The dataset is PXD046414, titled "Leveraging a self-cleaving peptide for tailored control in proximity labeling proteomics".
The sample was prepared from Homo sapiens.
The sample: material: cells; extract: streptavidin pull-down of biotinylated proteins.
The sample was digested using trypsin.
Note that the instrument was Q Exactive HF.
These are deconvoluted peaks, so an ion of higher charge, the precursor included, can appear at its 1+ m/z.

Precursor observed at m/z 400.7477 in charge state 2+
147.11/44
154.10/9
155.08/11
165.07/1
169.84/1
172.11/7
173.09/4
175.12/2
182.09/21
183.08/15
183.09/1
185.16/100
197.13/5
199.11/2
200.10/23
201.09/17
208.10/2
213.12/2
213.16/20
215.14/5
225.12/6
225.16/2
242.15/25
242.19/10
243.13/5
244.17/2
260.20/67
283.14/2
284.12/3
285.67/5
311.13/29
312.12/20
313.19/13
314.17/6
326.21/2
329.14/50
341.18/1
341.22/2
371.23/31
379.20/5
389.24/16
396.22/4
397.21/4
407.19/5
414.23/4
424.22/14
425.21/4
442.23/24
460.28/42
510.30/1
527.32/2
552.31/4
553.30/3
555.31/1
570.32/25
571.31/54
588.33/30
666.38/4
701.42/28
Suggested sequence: VLQAELK, high, 99%
Modifications: none; Mass error: +0.6 ppm; Explained intensity: 83%; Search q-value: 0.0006; From protein: Acetyl-CoA carboxylase 1 (ACACA, Q13085); Stretches of unproven order: none
Labelled peaks: 147.11 -> y1 | 260.20 -> y2 | 389.24 -> y3 | 460.28 -> y4 | 588.33 -> y5 | 701.42 -> y6 | 213.16 -> b2 | 341.22 -> b3 | 242.19 -> y2-18 | 371.23 -> y3-18 | 570.32 -> y5-18 | 571.31 -> y5-17 | 285.67 -> y5-18^2+ | 185.16 -> a2 | 172.11 -> internal QA-28 | 173.09 -> internal AE-28 | 183.08 -> internal AE-18 | 200.10 -> internal QA | 201.09 -> internal AE | 215.14 -> internal EL-28 | 225.12 -> internal EL-18 | 242.15 -> internal LQ | 243.13 -> internal EL | 311.13 -> internal QAE-18 | 313.19 -> internal LQA | 314.17 -> internal AEL | 329.14 -> internal QAE | 442.23 -> internal LQAE